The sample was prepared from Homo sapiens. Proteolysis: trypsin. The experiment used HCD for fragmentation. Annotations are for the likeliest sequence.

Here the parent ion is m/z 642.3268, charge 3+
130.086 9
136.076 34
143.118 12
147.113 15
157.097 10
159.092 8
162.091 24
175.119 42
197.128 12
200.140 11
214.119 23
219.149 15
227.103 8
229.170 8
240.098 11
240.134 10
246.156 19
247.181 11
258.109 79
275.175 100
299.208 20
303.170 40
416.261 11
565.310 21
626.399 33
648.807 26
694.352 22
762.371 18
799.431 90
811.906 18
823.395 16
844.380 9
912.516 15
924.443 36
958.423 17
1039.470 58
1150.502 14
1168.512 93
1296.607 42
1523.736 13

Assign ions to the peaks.
y1+ = 175.119; y4+ = 565.310; y5+ = 694.352; y6+ = 823.395; y7+ = 924.443; y8+ = 1039.470; y9+ = 1168.512; y10+ = 1296.607; y10++ = 648.807; y14++ = 811.906; b2+ = 303.170; b13+ = 1523.736; b13++ = 762.371; y9-H2O+ = 1150.502; a2+ = 275.175; VG internal = 157.097; VGG internal = 214.119; GIK internal = 299.208; immonium Y = 136.076

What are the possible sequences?
(+42.01)-IFVGGIKEDTEEYNLR
Confidence: 99%

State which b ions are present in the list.
b2 and b13.

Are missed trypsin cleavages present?
No cut occurred after K7, so the count is 1.